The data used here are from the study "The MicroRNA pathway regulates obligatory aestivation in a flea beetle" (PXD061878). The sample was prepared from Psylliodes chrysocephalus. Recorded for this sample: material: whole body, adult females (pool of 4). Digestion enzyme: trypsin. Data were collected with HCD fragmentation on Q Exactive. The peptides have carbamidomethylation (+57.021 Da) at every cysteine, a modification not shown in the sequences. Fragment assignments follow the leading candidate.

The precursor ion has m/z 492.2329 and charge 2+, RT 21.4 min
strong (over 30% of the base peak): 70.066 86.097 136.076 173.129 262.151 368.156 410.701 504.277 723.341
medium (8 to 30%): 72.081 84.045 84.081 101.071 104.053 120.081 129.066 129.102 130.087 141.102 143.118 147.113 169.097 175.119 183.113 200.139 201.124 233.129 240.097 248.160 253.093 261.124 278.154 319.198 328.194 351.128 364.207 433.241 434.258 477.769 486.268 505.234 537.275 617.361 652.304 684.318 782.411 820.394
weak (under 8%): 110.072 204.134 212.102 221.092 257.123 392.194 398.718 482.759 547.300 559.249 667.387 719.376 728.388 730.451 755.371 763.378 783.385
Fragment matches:
mz,ion
175.119,y1 +R
262.151,y2 +S
505.234,y4 +QD
652.304,y5 +F
723.341,y6 +A
820.394,y7 +P
410.701,y7(2+)
261.124,b2 +YP
233.129,a2
559.249,internal PAFQD
70.066,P immonium
84.045,Q-17 immonium
101.071,Q immonium
120.081,F immonium
136.076,Y immonium
Possible peptides:
1. YPAFQDSR: secure, 99%
PTMs: none
Chemical formula: C44H62N12O14
Share of listed intensity explained: 42%
Backbone bonds with an ion: 6 of 7
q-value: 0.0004
Protein's organism: Psylliodes chrysocephalus
Measured neutral mass: 982.451 Da
Order not shown by the fragments: Q5-D6